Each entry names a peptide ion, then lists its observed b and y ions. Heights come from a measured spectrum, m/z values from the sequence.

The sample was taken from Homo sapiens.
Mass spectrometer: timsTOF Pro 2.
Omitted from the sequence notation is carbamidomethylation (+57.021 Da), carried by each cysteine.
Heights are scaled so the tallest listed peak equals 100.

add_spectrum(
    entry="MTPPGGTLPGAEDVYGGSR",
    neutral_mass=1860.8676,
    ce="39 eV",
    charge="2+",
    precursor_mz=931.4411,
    data=[(330.148, 57, "b_3"), (541.244, 30, "b_6"), (638.326, 51, "y_6"), (642.292, 42, "b_7"), (755.376, 100, "b_8"), (852.428, 34, "b_9"), (1010.454, 11, "y_10"), (1107.506, 47, "y_11"), (1109.530, 29, "b_12"), (1629.787, 100, "y_17")]
)

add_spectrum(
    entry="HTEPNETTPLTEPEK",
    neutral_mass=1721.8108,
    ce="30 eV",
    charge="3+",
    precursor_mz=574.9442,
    data=[(233.108, 46, "b_4++"), (290.130, 68, "b_5++"), (368.156, 18, "b_3"), (373.208, 62, "y_3"), (405.175, 49, "b_7++"), (407.221, 94, "y_7++"), (457.745, 50, "y_8++"), (465.209, 6, "b_4"), (502.251, 21, "y_4"), (579.252, 30, "b_5"), (603.298, 45, "y_5"), (708.295, 40, "b_6"), (716.383, 46, "y_6"), (724.339, 12, "b_13++"), (809.342, 35, "b_7"), (813.435, 100, "y_7"), (910.390, 33, "b_8"), (914.483, 12, "y_8"), (1015.531, 36, "y_9")]
)

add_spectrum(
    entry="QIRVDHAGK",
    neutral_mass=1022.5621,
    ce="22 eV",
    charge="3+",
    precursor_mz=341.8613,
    data=[(275.171, 50, "y_3"), (375.206, 50, "b_6++"), (391.717, 64, "y_7++"), (412.230, 74, "y_4"), (439.236, 100, "b_8++"), (448.259, 64, "y_8++"), (497.319, 49, "b_4"), (527.257, 50, "y_5"), (612.346, 97, "b_5"), (626.326, 10, "y_6"), (749.405, 67, "b_6")]
)

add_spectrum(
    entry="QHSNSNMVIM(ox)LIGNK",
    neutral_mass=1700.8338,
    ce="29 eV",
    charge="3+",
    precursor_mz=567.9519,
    data=[(261.156, 69, "y_2"), (266.125, 46, "b_2"), (318.177, 36, "y_3"), (402.736, 46, "y_7++"), (431.261, 31, "y_4"), (449.695, 27, "b_8++"), (544.345, 60, "y_5"), (554.232, 41, "b_5"), (579.755, 31, "b_10++"), (668.275, 46, "b_6"), (691.381, 43, "y_6"), (692.839, 70, "b_12++"), (721.350, 15, "b_13++"), (799.315, 57, "b_7"), (804.465, 100, "y_7"), (898.384, 26, "b_8"), (903.533, 31, "y_8"), (1011.468, 12, "b_9"), (1148.617, 27, "y_10")]
)

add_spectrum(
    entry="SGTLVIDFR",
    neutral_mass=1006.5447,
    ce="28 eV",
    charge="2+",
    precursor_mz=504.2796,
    data=[(246.108, 22, "b_3"), (322.187, 19, "y_2"), (359.193, 24, "b_4"), (437.214, 11, "y_3"), (458.261, 17, "b_5"), (550.298, 27, "y_4"), (649.367, 100, "y_5"), (762.451, 24, "y_6"), (863.499, 8, "y_7")]
)

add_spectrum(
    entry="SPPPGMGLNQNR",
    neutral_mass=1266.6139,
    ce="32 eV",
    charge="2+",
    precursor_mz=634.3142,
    data=[(282.145, 19, "b_3"), (417.220, 15, "y_3"), (531.263, 19, "y_4"), (567.260, 23, "b_6"), (644.347, 13, "y_5"), (701.369, 39, "y_6"), (737.365, 11, "b_8"), (832.409, 19, "y_7"), (889.431, 39, "y_8"), (986.484, 94, "y_9"), (1083.536, 100, "y_10")]
)

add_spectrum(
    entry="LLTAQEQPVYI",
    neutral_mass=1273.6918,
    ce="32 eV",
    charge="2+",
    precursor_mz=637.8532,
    data=[(227.175, 39, "b_2"), (295.165, 100, "y_2"), (394.234, 35, "y_3"), (399.260, 25, "b_4"), (491.286, 50, "y_4"), (527.319, 26, "b_5"), (619.345, 33, "y_5"), (656.361, 12, "b_6"), (784.420, 92, "b_7"), (876.446, 17, "y_7"), (881.473, 20, "b_8"), (947.483, 12, "y_8"), (980.541, 34, "b_9"), (1048.531, 28, "y_9"), (1143.604, 16, "b_10")]
)

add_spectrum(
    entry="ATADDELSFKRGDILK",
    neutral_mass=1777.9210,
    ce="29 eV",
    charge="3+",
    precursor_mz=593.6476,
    data=[(474.183, 12, "b_5"), (532.317, 16, "y_9++"), (545.329, 5, "y_5"), (588.859, 12, "y_10++"), (617.807, 18, "b_11++"), (653.380, 22, "y_11++"), (703.831, 15, "b_13++"), (710.893, 14, "y_12++"), (716.310, 17, "b_7"), (768.407, 70, "y_13++"), (803.342, 7, "b_8"), (803.925, 100, "y_14++"), (816.915, 12, "b_15++"), (829.525, 4, "y_7"), (854.449, 30, "y_15++"), (1063.626, 4, "y_9"), (1406.655, 10, "b_13")]
)

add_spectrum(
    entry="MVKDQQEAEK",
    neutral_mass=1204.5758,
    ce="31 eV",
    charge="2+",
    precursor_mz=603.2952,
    data=[(231.116, 38, "b_2"), (276.155, 44, "y_2"), (347.193, 13, "y_3"), (476.235, 34, "y_4"), (602.297, 22, "b_5"), (604.294, 100, "y_5"), (730.355, 34, "b_6"), (732.352, 13, "y_6"), (847.379, 14, "y_7"), (859.398, 26, "b_7"), (930.435, 25, "b_8"), (975.474, 51, "y_8"), (1059.478, 39, "b_9"), (1074.543, 22, "y_9")]
)

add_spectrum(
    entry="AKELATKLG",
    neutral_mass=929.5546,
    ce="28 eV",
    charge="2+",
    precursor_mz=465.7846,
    data=[(200.139, 30, "b_2"), (317.218, 13, "y_3"), (329.182, 44, "b_3"), (418.266, 41, "y_4"), (442.266, 13, "b_4"), (489.303, 79, "y_5"), (513.303, 33, "b_5"), (602.387, 100, "y_6"), (614.351, 35, "b_6"), (731.430, 98, "y_7"), (742.446, 45, "b_7"), (859.525, 22, "y_8")]
)

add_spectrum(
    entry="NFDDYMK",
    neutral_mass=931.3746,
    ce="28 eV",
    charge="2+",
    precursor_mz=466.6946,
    data=[(262.119, 13, "b_2"), (278.153, 21, "y_2"), (441.217, 34, "y_3"), (556.244, 22, "y_4"), (655.236, 9, "b_5"), (671.271, 100, "y_5"), (818.339, 45, "y_6")]
)

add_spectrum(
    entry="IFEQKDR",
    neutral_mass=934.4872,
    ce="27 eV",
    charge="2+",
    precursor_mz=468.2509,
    data=[(261.160, 18, "b_2"), (290.146, 13, "y_2"), (390.202, 15, "b_3"), (418.241, 13, "y_3"), (518.261, 18, "b_4"), (546.299, 42, "y_4"), (646.356, 2, "b_5"), (675.342, 75, "y_5"), (761.383, 10, "b_6"), (822.410, 100, "y_6")]
)